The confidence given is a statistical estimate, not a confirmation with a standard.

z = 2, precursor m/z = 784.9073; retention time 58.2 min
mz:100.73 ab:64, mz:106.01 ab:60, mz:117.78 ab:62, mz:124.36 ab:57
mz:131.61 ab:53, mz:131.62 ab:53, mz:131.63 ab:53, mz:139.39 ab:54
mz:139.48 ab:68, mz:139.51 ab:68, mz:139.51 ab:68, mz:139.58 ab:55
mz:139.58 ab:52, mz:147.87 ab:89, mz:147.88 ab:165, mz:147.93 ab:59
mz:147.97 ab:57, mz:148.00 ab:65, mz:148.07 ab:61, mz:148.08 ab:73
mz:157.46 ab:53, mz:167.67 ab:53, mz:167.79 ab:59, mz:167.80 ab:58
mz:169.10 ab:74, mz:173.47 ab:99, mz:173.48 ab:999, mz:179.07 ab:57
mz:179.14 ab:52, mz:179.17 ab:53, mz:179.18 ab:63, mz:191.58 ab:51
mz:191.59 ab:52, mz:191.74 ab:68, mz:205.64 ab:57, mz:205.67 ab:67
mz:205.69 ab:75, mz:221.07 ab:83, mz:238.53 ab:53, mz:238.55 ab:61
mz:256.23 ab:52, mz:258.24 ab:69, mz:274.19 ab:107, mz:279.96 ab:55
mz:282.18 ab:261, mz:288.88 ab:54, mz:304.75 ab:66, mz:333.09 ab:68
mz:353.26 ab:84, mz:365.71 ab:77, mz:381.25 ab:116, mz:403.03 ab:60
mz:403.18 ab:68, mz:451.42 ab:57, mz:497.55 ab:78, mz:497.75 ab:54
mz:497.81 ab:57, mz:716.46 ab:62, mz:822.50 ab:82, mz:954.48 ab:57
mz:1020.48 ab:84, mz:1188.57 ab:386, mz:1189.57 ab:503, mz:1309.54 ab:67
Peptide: APLVPAGPYDAAGDVR (0.90)
Calculated mass: 1567.7995 Da; Intensity explained: 26%; Backbone bonds with an ion: 5 of 15; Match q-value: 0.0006; Source protein: YhcH/YjgK/YiaL family protein (DVU_2308, Q729P2); Position in protein: 86-101; Measured neutral mass: 1567.800 Da; Residues the ladder does not order: A1-P2, P5-A6, G7-D14, V15-R16
Peak labels:
b2	169.10
y2	274.19
b3	282.18
a4	353.26
b4	381.25
y10	1020.48
y12	1188.57
y12+i	1189.57

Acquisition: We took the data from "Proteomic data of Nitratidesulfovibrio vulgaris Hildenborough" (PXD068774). In terms of species, the sample is from Nitratidesulfovibrio vulgaris str. Hildenborough. Recorded for this sample: strain: Hildenborough DSM 644; material: whole cell pellet; treatment: no sulfamethoxazole; dose: 0 µM; medium: hydrogen, acetate, sulfate; time: day 31, late stationary phase; extract: tryptic digest of crude extract. Enzyme used for proteolysis: trypsin. These are HCD spectra acquired on Orbitrap Fusion.